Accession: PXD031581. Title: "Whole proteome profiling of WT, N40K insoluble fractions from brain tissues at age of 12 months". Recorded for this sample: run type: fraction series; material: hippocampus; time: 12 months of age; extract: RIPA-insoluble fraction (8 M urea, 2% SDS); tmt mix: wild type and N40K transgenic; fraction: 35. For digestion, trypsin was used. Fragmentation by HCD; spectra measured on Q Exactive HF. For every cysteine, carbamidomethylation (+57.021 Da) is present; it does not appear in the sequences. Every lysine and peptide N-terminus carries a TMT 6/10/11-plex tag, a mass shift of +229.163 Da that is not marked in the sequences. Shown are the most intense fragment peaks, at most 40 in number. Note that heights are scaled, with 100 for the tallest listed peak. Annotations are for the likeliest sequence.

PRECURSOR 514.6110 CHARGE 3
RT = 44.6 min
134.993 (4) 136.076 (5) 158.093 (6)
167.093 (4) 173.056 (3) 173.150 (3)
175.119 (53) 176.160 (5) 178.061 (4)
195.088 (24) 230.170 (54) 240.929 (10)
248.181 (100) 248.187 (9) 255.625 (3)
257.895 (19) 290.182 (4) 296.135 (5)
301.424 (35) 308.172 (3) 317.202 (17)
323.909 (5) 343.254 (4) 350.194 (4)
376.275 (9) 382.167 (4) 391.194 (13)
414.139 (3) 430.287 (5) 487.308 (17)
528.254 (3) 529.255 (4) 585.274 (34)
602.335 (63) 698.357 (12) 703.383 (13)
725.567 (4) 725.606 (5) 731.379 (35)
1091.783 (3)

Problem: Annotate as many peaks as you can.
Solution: [(158.093, "y1-NH3"), (167.093, "GH-CO internal"), (173.056, "GD internal"), (175.119, "y1"), (195.088, "GH internal"), (230.170, "cleaved tag"), (255.625, "y4-H2O^2+"), (296.135, "GHT internal"), (308.172, "LGH internal"), (317.202, "b1"), (391.194, "y3"), (430.287, "b2"), (487.308, "b3"), (528.254, "y4"), (585.274, "y5"), (602.335, "b4"), (698.357, "y6"), (703.383, "a5"), (731.379, "b5")]

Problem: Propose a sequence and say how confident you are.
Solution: SLGDELLGHTDR
ID confidence: very high, 99%

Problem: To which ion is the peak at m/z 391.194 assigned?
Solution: It is y3 at m/z 391.194: the last 3 residues (TDR), charge 1+.